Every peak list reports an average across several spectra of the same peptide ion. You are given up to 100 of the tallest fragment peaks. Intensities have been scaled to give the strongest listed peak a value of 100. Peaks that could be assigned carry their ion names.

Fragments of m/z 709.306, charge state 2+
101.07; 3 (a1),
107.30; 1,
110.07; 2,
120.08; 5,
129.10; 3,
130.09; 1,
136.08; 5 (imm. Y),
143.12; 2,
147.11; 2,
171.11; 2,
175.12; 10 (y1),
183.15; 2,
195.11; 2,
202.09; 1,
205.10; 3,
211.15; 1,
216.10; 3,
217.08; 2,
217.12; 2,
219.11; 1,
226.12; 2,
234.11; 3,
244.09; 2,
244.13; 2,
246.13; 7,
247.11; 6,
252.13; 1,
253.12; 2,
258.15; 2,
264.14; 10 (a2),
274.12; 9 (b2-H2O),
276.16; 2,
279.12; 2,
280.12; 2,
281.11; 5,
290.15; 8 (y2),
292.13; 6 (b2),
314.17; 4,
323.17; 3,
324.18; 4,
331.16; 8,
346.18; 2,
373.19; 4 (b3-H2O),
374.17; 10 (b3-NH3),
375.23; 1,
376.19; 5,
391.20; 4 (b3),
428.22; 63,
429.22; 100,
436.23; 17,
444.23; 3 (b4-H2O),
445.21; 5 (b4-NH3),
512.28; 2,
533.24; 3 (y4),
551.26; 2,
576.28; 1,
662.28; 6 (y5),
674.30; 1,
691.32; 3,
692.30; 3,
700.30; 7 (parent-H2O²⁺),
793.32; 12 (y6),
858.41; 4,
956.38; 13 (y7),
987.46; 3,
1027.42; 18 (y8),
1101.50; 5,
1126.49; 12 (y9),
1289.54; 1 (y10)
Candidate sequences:
  QYVAYMEQDDR (prob. 99%)
Modifications: none
Elemental formula: C60H88N16O22S
Bond coverage: 9 of 10

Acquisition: Taxonomy: Escherichia coli. The fragments were produced by HCD.